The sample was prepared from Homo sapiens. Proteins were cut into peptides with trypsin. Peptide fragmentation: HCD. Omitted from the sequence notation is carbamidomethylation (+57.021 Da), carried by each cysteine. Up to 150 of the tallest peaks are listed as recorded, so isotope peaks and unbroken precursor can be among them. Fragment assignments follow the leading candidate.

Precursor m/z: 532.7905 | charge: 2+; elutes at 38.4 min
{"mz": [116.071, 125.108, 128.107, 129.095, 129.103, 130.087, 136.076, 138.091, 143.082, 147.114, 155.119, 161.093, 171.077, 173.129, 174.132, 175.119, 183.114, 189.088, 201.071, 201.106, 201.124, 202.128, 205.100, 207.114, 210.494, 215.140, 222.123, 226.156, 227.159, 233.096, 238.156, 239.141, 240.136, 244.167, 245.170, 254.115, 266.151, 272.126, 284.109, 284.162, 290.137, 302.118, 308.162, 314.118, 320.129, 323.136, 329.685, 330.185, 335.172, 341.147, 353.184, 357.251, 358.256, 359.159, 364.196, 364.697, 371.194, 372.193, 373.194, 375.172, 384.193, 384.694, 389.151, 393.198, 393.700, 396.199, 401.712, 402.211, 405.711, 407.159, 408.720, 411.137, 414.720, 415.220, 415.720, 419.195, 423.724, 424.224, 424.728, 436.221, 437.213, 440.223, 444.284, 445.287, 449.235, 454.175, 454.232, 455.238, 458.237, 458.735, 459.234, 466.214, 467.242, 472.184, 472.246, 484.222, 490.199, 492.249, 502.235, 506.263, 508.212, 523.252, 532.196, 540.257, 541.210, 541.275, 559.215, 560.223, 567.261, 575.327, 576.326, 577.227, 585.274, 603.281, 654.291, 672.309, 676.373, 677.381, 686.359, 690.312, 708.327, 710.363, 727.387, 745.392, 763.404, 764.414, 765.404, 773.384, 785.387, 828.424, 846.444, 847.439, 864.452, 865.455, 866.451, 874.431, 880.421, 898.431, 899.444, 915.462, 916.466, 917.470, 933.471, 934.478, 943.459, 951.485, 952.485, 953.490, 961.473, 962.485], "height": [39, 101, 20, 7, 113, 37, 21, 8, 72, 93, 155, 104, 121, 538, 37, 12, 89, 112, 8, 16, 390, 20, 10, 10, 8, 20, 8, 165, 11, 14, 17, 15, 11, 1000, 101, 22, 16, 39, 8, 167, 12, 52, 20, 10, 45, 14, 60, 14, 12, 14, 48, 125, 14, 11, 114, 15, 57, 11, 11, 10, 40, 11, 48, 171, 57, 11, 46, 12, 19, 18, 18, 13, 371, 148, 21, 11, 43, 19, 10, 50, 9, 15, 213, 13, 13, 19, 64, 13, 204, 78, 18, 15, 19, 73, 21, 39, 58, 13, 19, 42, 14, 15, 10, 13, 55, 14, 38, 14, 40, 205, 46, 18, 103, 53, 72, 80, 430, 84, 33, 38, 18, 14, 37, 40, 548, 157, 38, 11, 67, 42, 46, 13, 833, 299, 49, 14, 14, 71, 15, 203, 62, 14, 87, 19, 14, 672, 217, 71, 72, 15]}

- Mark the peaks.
  y1 (147.114), y2 (244.167), y3 (357.251), y4 (444.284), y5 (575.327), y6 (676.373), y7 (763.404), y8 (864.452), y9 (951.485), b2 (201.124), b7 (708.327), y1-H2O (129.103), y1-NH3 (130.087), y2-H2O (226.156), y6-H2O++ (329.685), y7-H2O (745.392), y8-H2O (846.444), y8-H2O++ (423.724), y9-H2O (933.471), y9-H2O++ (467.242), b2-H2O (183.114), b3-H2O (284.162), b4-H2O (371.194), b5-H2O (472.246), b6-H2O (603.281), b7-H2O (690.312), a2 (173.129), internal ST-CO (161.093), internal ST-H2O (171.077), internal ST (189.088), internal TM-CO (205.100), internal TM (233.096), internal TST-H2O (272.126), internal TST (290.137), internal STM-H2O (302.118), internal STM (320.129), internal STMS (407.159), a2 isotope (174.132), b2 isotope (202.128), y2-H2O isotope (227.159), y2 isotope (245.170), y6-H2O++ isotope (330.185), y3 isotope (358.256), y8-H2O++ isotope (424.224), y8-H2O++ 2nd isotope (424.728), y4 isotope (445.287), y5 isotope (576.326), y6 isotope (677.381), y7 isotope (764.414), y8 isotope (865.455), y8 2nd isotope (866.451), y9-H2O isotope (934.478), y9 isotope (952.485), y9 2nd isotope (953.490)

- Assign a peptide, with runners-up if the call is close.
  LSTSTMSLPK 0.99

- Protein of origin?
  MAP7 domain-containing protein 2 (MAP7D2, Q96T17), residues 166 to 175.